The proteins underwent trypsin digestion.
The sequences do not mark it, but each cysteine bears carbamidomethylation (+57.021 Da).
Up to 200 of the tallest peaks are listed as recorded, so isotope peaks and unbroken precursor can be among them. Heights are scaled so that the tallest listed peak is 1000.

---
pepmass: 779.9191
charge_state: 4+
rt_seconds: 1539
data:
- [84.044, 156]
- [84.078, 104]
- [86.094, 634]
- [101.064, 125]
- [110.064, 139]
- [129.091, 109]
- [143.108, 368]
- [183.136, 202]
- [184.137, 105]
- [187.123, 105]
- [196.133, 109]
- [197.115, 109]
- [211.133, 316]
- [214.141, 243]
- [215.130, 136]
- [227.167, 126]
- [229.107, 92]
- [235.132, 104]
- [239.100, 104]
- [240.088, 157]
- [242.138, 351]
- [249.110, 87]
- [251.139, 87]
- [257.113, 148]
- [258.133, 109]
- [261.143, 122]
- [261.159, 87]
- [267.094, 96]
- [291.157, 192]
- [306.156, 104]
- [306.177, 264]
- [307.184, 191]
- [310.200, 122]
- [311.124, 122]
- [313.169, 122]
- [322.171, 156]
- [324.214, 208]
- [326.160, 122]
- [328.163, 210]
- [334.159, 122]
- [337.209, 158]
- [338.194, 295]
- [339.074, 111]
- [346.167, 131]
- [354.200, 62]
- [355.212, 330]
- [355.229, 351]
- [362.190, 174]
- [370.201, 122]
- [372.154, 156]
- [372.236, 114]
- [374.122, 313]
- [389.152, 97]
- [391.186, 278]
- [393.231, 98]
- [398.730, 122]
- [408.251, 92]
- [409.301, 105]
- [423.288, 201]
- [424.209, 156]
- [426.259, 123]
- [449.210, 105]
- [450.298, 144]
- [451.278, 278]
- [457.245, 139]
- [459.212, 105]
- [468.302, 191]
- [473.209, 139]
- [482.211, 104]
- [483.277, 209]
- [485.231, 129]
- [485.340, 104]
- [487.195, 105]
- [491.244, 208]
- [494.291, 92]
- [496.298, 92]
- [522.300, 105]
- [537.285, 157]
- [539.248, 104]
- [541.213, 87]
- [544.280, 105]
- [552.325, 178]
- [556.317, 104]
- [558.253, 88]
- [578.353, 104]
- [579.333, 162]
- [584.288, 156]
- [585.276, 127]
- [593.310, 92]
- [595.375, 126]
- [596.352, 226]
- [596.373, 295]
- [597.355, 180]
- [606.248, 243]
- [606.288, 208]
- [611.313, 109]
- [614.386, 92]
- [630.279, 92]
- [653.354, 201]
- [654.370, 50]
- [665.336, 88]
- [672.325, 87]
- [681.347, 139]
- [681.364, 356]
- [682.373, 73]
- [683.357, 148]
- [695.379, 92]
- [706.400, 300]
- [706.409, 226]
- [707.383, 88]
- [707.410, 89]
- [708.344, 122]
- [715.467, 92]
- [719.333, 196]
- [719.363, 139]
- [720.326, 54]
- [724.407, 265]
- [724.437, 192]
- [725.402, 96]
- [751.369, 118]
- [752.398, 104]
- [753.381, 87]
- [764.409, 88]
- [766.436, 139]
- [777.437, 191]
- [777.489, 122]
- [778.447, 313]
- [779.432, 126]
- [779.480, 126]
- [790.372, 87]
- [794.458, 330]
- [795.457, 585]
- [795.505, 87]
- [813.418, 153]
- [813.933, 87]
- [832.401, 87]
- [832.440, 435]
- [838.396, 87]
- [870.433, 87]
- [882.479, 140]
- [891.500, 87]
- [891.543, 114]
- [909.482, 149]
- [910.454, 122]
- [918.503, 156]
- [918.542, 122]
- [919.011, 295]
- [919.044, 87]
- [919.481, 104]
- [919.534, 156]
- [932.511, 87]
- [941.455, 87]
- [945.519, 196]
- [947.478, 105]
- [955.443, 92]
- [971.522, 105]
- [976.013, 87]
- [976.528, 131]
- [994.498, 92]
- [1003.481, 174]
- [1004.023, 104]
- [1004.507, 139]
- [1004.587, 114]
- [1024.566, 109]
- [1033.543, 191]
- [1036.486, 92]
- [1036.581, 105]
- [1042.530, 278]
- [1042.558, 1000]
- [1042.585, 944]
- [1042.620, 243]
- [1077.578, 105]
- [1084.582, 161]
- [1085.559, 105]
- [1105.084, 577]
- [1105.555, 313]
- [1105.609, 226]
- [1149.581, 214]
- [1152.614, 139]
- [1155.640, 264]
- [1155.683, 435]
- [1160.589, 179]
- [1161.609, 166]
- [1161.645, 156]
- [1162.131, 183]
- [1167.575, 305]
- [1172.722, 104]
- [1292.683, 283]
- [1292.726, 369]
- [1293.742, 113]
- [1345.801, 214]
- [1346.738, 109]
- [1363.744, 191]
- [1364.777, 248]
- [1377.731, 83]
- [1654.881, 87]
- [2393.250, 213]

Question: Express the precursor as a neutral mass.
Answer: 3115.647 Da, obtained as 4 × (m/z − 1.00728).

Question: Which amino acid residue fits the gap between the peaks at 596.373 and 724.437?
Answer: For a gap of 128.064, the match is glutamine (Q), with residue mass 128.059.

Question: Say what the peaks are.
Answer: 1042.585 -> y10; 86.094 -> imm L/I; 795.457 -> b7; 1105.084 -> y21²⁺; 832.440 -> y8; 1155.683 -> y11; 1292.726 -> y12; 681.364 -> int(PIVYAH); 355.229 -> b3; 596.373 -> b5; 919.011 -> y17²⁺ isotope; 706.409 -> b6-H2O; 2393.250 -> y23; 491.244 -> y5; 945.519 -> y9; 724.437 -> b6; 1363.744 -> y13; 1161.609 -> y22²⁺; 84.044 -> imm E-H2O; 918.503 -> y17²⁺; 450.298 -> b4-H2O; 1152.614 -> y22-H2O²⁺; 719.363 -> y7; 891.543 -> b8-NH3; 1346.738 -> y13-NH3; 1024.566 -> y10-H2O; 1077.578 -> b20-H2O²⁺; 578.353 -> b5-H2O; 707.410 -> b6-H2O isotope; 976.013 -> y18²⁺; 682.373 -> int(PIVYAH) isotope

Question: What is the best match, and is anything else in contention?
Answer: QILIQQALGSNDPIVYAHLPIILDEASGK 98%